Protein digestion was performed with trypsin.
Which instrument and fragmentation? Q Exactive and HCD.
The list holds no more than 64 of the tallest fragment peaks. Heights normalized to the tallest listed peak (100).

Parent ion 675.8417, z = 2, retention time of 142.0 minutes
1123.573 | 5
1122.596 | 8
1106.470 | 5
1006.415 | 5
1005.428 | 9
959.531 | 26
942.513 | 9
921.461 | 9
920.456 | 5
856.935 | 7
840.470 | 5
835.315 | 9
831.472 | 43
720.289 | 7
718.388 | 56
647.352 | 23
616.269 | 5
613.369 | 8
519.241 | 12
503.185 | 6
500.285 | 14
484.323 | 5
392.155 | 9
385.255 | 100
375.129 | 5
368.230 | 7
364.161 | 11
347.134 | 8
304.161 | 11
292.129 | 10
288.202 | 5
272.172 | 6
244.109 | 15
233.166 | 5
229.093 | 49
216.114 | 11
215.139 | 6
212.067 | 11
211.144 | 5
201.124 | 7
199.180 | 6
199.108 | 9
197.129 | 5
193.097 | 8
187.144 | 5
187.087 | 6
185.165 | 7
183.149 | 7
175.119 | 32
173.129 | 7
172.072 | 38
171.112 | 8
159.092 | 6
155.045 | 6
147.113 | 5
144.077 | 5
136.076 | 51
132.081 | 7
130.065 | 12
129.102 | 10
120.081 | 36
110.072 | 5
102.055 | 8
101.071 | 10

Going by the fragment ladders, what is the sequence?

Charge 2+ and m/z 675.8417 put the neutral mass of the precursor at 1349.669 Da.

y series from the C-terminal end, starting value H2O + H+ (19.018):
y1 175.119: +156.101 = R
y2 288.202: +113.083 = L/I
y3 385.255: +97.053 = P
y4 500.285: +115.030 = D
y5 647.352: +147.067 = F
y6 718.388: +71.036 = A
y7 831.472: +113.084 = L/I
y8 959.531: +128.059 = Q
y9 1122.596: +163.065 = Y
Spacing between the final y ion and MH+: 228.08 = a gap that could be M + P, or N + N

Reading from the N-terminal end, the b series starts at a proton (1.007):
b2 172.072: +171.065 = a gap that could be G + N
b3 229.093: +57.021 = G
b4 392.155: +163.062 = Y

Result: [gap 171.065]GYQLAFDPLR, incomplete where a mass is shown. Read L as L or I.

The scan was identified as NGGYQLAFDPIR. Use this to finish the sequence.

171.065: NG, 171.064 by calculation
Calculated mass 1349.673 Da; observed 1349.669 Da.

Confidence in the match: 0.99
Fragment assignments:
y(1) 175.119
y(2) 288.202
y(3) 385.255
y(4) 500.285
y(5) 647.352
y(6) 718.388
y(7) 831.472
y(8) 959.531
y(9) 1122.596
b(2) 172.072
b(3) 229.093
b(4) 392.155
y(3)-NH3 368.230
y(8)-NH3 942.513
b(2)-NH3 155.045
b(3)-NH3 212.067
b(4)-NH3 375.129
b(5)-NH3 503.185
b(6)-NH3 616.269
a(2) 144.077
a(4) 364.161
int(PI-CO) 183.149
int(PI) 211.144
int(YQ) 292.129
Q immonium 101.071
F immonium 120.081
Y immonium 136.076